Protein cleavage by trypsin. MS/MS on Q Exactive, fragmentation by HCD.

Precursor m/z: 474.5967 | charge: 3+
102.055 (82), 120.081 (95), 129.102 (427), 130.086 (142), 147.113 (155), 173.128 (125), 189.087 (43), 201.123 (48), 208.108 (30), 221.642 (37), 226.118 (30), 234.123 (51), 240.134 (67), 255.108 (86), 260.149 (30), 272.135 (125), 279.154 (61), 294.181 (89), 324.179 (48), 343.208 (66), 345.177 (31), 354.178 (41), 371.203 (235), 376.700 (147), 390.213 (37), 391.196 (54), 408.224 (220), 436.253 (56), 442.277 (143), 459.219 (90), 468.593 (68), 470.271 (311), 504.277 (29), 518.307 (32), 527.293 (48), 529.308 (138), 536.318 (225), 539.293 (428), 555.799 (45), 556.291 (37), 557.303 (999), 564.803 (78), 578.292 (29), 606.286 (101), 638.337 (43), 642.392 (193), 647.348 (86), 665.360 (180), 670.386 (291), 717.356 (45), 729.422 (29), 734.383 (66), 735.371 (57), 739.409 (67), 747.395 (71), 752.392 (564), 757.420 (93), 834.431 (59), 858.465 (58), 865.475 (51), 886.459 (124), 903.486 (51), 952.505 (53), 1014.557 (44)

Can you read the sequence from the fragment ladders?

Precursor m/z = 474.5967, charge = 3+, neutral mass = 1420.768 Da.

Stepping through the y ions from the C-terminus, beginning from water plus a proton (19.018):
y1 147.113: +128.095 = K
y2 294.181: +147.068 = F
y3 408.224: +114.043 = N
y4 536.318: +128.094 = K
y5 665.360: +129.042 = E
y6 752.392: +87.032 = S
y7 865.475: +113.083 = L/I
y8 952.505: +87.030 = S
From the last y ion up to MH+: 469.27 = residues left unassigned

Beginning at a proton (1.007), read the b ions from the N-terminus:
b2 272.135: +271.128 = a mass that would fit D + R
b3 371.203: +99.068 = V
b4 470.271: +99.068 = V
b5 557.303: +87.032 = S
b6 670.386: +113.083 = L/I
b7 757.420: +87.034 = S
b8 886.459: +129.039 = E
b9 1014.557: +128.098 = K
Between the last b ion and the whole peptide (MH+ - H2O): 389.21 = residues left unassigned

Partial sequence: (271.128 Da)VVSLSEKNFK. Any L could be I.

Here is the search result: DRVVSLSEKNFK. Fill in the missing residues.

271.128 = DR (calculated 271.128)
The peptide's calculated mass is 1420.767 Da.

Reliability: 99%
Peak identities:
mz,ion
102.055,Imm-E
120.081,Imm-F
129.102,y(1)-H2O
130.086,y(1)-NH3
147.113,y(1)
173.128,SL-CO internal
201.123,SL internal
255.108,b(2)-NH3
260.149,y(4)-NH3 2+
272.135,b(2)
279.154,b(5) 2+
294.181,y(2)
324.179,y(5)-H2O 2+
343.208,a(3)
345.177,SEK internal
354.178,b(3)-NH3
371.203,b(3)
376.700,y(6) 2+
390.213,y(3)-H2O
391.196,y(3)-NH3
408.224,y(3)
436.253,y(11) 3+
442.277,a(4)
459.219,SEKN internal
468.593,p-H2O 3+
470.271,b(4)
518.307,y(4)-H2O
529.308,a(5)
536.318,y(4)
539.293,b(5)-H2O
555.799,b(10)-H2O 2+
556.291,b(10)-NH3 2+
557.303,b(5)
564.803,b(10) 2+
638.337,b(11) 2+
642.392,a(6)
647.348,y(5)-H2O
665.360,y(5)
670.386,b(6)
729.422,a(7)
734.383,y(6)-H2O
735.371,y(6)-NH3
739.409,b(7)-H2O
752.392,y(6)
757.420,b(7)
858.465,a(8)
865.475,y(7)
886.459,b(8)
952.505,y(8)
1014.557,b(9)